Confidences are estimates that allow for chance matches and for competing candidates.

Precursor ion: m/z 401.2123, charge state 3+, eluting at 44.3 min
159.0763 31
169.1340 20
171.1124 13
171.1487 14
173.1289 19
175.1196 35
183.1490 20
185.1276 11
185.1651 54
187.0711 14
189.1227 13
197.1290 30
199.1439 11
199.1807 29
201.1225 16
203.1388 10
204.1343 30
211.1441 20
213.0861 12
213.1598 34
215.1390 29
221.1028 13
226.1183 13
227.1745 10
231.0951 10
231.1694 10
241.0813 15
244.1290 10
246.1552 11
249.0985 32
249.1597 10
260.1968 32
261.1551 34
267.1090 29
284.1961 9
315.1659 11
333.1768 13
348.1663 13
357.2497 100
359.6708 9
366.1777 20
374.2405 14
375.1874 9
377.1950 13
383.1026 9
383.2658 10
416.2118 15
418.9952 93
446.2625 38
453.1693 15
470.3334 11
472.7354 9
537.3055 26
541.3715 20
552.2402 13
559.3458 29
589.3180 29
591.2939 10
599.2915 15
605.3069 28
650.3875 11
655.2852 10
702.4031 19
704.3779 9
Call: GEEHVIYINK (confidence 0.90)
Elemental formula: C54H84N14O17; Calculated mass: 1200.6139 Da; Share of listed intensity explained: 13%; Backbone bonds with an ion: 6 of 9; Protein: HupH hydrogenase expression protein C-terminal domain-containing protein (aq_669, O66900); Protein's organism: Aquifex aeolicus
Fragment annotation:
y2 261.1551
y3 374.2405
y4 537.3055
y5 650.3875
b2 187.0711
b4 453.1693
b5 552.2402
y2-NH3 244.1290
a2 159.0763

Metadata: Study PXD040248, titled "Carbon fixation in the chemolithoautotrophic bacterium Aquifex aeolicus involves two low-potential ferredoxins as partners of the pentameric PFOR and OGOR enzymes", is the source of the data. The sample was sourced from Aquifex aeolicus. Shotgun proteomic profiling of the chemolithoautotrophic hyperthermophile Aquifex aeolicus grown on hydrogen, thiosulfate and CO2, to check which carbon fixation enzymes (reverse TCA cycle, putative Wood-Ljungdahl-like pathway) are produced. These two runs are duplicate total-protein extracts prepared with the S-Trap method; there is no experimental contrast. Experimental condition: strain: VF5; material: cells; medium: SME mineral medium with thiosulfate under H2/CO2; time: late exponential phase; extract: total protein extract (5% SDS), S-Trap digestion. The peptides result from digestion with trypsin. Fragmentation: HCD; instrument: Q Exactive.